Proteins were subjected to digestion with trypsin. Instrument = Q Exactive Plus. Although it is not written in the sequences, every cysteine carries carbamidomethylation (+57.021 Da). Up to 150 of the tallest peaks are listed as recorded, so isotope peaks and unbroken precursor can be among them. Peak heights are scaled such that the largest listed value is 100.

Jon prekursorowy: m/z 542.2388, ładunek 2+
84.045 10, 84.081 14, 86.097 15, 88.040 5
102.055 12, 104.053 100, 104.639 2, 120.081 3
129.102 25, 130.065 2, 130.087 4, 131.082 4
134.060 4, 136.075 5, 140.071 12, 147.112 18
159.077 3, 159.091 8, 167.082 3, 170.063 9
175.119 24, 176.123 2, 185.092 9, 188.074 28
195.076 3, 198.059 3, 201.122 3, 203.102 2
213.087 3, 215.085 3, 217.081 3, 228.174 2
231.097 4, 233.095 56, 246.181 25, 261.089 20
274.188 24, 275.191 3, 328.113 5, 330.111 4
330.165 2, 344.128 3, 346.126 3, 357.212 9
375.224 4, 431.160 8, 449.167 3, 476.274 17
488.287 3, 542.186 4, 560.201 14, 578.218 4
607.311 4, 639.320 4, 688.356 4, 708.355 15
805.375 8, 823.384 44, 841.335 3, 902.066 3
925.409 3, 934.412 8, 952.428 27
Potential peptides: {"MEDTMTEVK": "high"}
Modified residues: none
Theoretical neutral mass: 1082.4624 Da
Intensity explained: 66%
Backbone bonds with an ion: 8 of 8
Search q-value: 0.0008
Observed mass: 1082.463 Da
Specificity: one end was not made by the enzyme
Order not shown by the fragments: none
Marked peaks:
| m/z | ion |
|---|---|
| 84.045 | E-H2O immonium |
| 84.081 | K-NH3 immonium |
| 88.040 | D immonium |
| 102.055 | E immonium |
| 104.053 | M immonium |
| 129.102 | y1-H2O |
| 130.087 | y1-NH3 |
| 147.112 | y1 |
| 203.102 | int. TE-CO |
| 213.087 | int. TE-H2O |
| 217.081 | int. DT |
| 231.097 | int. TE |
| 233.095 | a2 |
| 246.181 | y2 |
| 261.089 | b2 |
| 328.113 | int. EDT-H2O |
| 330.165 | int. TEV |
| 346.126 | int. EDT |
| 357.212 | y3-H2O |
| 375.224 | y3 |
| 449.167 | int. DTMT |
| 476.274 | y4 |
| 607.311 | y5 |
| 708.355 | y6 |
| 805.375 | y7-H2O |
| 823.384 | y7 |
| 934.412 | y8-H2O |
| 952.428 | y8 |